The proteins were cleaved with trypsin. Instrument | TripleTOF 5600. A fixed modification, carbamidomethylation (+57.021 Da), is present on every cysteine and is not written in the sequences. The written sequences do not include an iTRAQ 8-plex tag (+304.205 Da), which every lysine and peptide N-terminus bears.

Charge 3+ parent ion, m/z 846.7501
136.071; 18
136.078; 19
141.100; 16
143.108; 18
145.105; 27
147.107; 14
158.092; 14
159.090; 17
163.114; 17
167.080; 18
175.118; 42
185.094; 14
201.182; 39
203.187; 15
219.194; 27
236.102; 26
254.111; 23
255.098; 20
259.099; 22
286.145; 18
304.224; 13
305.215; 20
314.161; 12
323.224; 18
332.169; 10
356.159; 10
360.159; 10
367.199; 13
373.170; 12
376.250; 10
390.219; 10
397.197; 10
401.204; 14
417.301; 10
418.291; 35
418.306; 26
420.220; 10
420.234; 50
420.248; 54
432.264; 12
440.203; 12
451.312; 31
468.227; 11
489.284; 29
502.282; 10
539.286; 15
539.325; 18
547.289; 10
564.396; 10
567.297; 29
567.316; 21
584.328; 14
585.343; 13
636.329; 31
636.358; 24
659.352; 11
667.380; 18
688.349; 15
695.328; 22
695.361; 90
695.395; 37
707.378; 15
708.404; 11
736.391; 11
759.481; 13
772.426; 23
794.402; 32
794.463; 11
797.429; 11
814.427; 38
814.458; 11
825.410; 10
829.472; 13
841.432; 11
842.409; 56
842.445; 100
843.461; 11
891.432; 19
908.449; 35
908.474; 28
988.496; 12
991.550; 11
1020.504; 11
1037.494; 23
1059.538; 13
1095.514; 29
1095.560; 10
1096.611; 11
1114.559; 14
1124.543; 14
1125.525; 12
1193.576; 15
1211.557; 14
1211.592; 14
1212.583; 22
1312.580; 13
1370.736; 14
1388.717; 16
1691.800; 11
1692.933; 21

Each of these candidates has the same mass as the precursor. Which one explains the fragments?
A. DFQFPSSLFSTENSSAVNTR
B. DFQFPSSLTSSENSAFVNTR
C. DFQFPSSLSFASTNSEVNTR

Chosen: B (DFQFPSSLTSSENSAFVNTR).

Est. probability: 0.99
Ions assigned: 175.118 = y1 +R; 489.284 = y4 +VNT; 636.358 = y5 +F; 707.378 = y6 +A; 794.402 = y7 +S; 908.449 = y8 +N; 1037.494 = y9 +E; 1124.543 = y10 +S; 1211.557 = y11 +S; 1312.580 = y12 +T; 420.234 = b1 +D; 567.316 = b2 +F; 695.361 = b3 +Q; 842.445 = b4 +F; 158.092 = y1-NH3; 891.432 = y8-NH3; 1193.576 = y11-H2O; 825.410 = b4-NH3; 1095.560 = b7-H2O; 667.380 = a3